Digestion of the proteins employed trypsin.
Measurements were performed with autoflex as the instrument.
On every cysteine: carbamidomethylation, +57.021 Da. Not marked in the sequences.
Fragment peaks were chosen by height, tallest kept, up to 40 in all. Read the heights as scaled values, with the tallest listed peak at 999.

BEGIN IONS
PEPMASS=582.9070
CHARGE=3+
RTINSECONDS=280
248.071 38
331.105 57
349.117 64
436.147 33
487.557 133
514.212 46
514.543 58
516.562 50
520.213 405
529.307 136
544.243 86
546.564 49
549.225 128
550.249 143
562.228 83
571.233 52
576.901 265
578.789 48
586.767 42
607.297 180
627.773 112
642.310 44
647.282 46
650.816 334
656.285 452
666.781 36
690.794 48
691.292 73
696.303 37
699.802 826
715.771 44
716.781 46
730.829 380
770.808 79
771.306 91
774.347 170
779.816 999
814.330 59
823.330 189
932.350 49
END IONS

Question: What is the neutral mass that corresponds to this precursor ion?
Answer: 1745.699 Da. Working: subtract the proton mass 1.00728 from the m/z, then multiply by 3.

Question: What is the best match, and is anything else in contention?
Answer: TSCSGSGERES[Phospho]PERK
P(correct): 85%
Not ruled out: TSCSGS[Phospho]GERESPERK, 15%

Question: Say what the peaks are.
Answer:
529.307: y4
696.303: y5
627.773: y10++
656.285: y11++
699.802: y12++
779.816: y13++
520.213: y13+++
823.330: y14++
549.225: y14+++
349.117: b3
436.147: b4
578.789: y10-H3PO4++
607.297: y11-H3PO4++
647.282: y11-H2O++
650.816: y12-H3PO4++
690.794: y12-H2O++
691.292: y12-NH3++
730.829: y13-H3PO4++
770.808: y13-H2O++
771.306: y13-NH3++
774.347: y14-H3PO4++
814.330: y14-H2O++
331.105: b3-H2O
550.249: precursor-H3PO4+++
576.901: precursor-H2O+++
248.071: int SC